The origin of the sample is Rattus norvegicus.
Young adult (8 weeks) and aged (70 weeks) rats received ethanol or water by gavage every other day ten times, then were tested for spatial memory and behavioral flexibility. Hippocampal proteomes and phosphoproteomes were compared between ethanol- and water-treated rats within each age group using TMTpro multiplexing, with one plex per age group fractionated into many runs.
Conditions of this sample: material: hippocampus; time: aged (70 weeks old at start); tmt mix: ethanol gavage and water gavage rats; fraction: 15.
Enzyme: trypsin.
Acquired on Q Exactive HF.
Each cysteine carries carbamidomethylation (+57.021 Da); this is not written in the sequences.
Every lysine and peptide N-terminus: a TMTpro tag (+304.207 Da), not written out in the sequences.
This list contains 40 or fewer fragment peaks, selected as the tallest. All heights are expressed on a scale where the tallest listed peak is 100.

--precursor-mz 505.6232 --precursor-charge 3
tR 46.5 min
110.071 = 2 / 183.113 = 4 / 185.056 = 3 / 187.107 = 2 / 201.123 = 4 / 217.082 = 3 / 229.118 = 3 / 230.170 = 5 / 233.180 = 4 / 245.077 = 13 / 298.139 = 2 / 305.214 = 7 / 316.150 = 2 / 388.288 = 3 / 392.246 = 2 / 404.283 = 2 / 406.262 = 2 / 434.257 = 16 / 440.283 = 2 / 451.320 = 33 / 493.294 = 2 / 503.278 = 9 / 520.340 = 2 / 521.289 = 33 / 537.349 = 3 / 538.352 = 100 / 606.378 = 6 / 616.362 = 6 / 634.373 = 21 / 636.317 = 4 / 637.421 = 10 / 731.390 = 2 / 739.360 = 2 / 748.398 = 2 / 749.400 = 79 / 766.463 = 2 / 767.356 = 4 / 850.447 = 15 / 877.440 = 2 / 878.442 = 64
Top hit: ESLDEVSK (confidence 99%)
Modifications: only the fixed ones; Elemental formula: C53[13C]14H113N11[15N]4O23; Monoisotopic mass: 1513.8485 Da; Matched intensity: 92%; Bonds covered: 7 of 7; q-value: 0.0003; Source protein: Mitochondrial import inner membrane translocase subunit TIM44 (Timm44, O35094); Protein's organism: Rattus norvegicus
Annotation: {"183.113": "int(SL-H2O)", "187.107": "int(VS)", "201.123": "int(SL)", "217.082": "int(DE-CO)", "229.118": "int(LD)", "245.077": "int(DE)", "298.139": "int(SLD-H2O)", "305.214": "intact tag", "316.150": "int(SLD)", "406.262": "a1", "434.257": "b1", "451.320": "y1", "493.294": "a2", "503.278": "b2-H2O", "520.340": "y2-H2O", "521.289": "b2", "538.352": "y2", "606.378": "a3", "616.362": "b3-H2O", "634.373": "b3", "637.421": "y3", "731.390": "b4-H2O", "749.400": "b4", "766.463": "y4", "850.447": "a5", "878.442": "b5"}